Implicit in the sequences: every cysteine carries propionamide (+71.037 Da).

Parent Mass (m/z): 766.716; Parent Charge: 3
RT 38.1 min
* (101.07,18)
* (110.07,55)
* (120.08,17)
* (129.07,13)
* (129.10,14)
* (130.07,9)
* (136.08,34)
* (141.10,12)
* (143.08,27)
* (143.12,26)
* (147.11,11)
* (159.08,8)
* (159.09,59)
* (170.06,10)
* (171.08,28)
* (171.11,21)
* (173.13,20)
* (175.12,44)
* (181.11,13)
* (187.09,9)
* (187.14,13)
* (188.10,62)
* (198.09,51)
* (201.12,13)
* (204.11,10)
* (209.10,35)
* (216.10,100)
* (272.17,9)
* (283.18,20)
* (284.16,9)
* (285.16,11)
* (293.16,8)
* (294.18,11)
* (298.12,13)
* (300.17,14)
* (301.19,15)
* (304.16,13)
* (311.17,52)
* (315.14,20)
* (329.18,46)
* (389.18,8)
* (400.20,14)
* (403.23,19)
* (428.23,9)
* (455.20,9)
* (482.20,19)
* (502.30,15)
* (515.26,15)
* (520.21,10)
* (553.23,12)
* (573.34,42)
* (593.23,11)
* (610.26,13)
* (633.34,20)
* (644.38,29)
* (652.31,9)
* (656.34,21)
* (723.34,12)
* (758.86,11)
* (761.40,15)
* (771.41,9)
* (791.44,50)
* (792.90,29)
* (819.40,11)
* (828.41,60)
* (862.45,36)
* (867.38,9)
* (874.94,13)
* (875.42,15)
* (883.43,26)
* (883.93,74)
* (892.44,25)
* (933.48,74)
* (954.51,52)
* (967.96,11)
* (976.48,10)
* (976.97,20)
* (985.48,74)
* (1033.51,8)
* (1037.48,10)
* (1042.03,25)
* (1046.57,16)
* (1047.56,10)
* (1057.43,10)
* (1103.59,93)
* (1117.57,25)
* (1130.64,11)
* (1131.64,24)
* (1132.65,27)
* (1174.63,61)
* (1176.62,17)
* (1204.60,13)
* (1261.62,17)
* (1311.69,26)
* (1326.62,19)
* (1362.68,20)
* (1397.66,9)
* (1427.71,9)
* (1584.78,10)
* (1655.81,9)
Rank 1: NTLWQAGTDHAGIATQMVVER, confident
Theoretical neutral mass: 2297.1223 Da
Backbone bonds with an ion: 17 of 20
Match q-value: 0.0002
Stretches of unproven order: N1-T2, G7-D9
Explained peaks: {"imm Q": 101.07, "imm H": 110.07, "internal-AG": 129.07, "internal-GI-CO": 143.12, "internal-GT": 159.08, "imm W": 159.09, "internal-GI": 171.11, "y1": 175.12, "internal-HA-CO": 181.11, "a2": 188.10, "b2-H2O": 198.09, "internal-HA": 209.10, "b2": 216.10, "internal-LW-CO": 272.17, "internal-LW": 300.17, "a3": 301.19, "y2": 304.16, "b3-H2O": 311.17, "internal-WQ": 315.14, "b3": 329.18, "y3": 403.23, "internal-LWQ": 428.23, "y4": 502.30, "b4": 515.26, "y5": 633.34, "y12++": 656.34, "y6": 761.40, "y15++": 792.90, "y16-H2O++": 819.40, "y16++": 828.41, "y7": 862.45, "y17-H2O++": 883.43, "y17-NH3++": 883.93, "y17++": 892.44, "y8": 933.48, "y18-H2O++": 976.48, "y18-NH3++": 976.97, "y18++": 985.48, "y19-NH3++": 1033.51, "y19++": 1042.03, "y9": 1046.57, "y10": 1103.59, "y11": 1174.63, "y12": 1311.69, "y15": 1584.78, "y16": 1655.81}

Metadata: The protease here was trypsin. The instrument was Q Exactive.